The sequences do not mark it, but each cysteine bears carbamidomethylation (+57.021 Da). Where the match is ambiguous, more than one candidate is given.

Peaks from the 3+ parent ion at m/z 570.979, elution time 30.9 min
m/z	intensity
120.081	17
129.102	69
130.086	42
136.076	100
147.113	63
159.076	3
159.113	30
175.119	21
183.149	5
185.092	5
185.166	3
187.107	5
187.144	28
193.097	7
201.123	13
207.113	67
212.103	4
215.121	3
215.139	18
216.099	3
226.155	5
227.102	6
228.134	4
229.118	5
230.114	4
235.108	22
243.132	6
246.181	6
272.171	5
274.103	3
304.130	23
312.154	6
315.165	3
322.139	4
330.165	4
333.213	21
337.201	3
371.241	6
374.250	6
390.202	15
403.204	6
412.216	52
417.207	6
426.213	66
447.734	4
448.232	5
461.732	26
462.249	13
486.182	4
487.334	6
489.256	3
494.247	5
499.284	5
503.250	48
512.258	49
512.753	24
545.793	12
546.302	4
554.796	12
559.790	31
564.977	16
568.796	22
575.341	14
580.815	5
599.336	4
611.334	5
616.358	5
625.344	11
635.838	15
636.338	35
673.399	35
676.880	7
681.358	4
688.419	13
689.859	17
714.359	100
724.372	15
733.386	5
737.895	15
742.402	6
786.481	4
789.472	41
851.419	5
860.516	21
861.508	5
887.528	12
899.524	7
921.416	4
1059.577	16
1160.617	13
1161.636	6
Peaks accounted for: y1 +K 147.113 | y2 +V 246.181 | y3 +S 333.213 | y4 +E 462.249 | y5 +L 575.341 | y6 +I 688.419 | y7 +T 789.472 | y8 +A 860.516 | y9++ +H 499.284 | b2 +TI 215.139 | b3 +R 371.241 | b5 +PM 599.336 | b6 +D 714.359 | b7 +H 851.419 | b7++ 426.213 | b8++ +A 461.732 | b9++ +T 512.258 | b10++ +I 568.796 | b11++ +L 625.344 | b12++ +E 689.859 | b13++ +S 733.386 | y1-H2O 129.102 | y1-NH3 130.086 | b7-H2O++ 417.207 | b9-H2O++ 503.250 | b10-H2O++ 559.790 | b12-NH3++ 681.358 | b13-H2O++ 724.372 | a2 187.144 | precursor-H2O+++ 564.977 | int SV-CO 159.113 | int SV 187.107 | int LE 243.132 | int LES-H2O 312.154 | int LES 330.165
Call: TIRPMDHATILESVK
ID confidence: firm
Chemical formula: C74H127N21O23S; Calculated mass: 1709.9134 Da; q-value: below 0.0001; From protein: Pyruvate dehydrogenase E1 component subunit beta (CCNA_01800, A0A0H3C950); Organism: Caulobacter vibrioides; Order not fixed by the main ion series: T1-I2, P4-M5
Probable second peptide in the scan: AYSVQTGDTLGEIAKR/3 at m/z 570.30, with y1 175.119 | b2 235.108 | b3 322.139 | y3 374.250 | y4 487.334 | y6 673.399 | y7 786.481 | y8 887.528 | y10 1059.577

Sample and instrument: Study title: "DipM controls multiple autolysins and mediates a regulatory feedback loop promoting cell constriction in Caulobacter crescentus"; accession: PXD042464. The sample material stems from Caulobacter vibrioides. Sample details: strain: NA1000 derivative; material: cells; extract: anti-FLAG co-immunoprecipitation after formaldehyde crosslinking. Enzyme: trypsin. Instrument: Q Exactive Plus (fragmentation by HCD).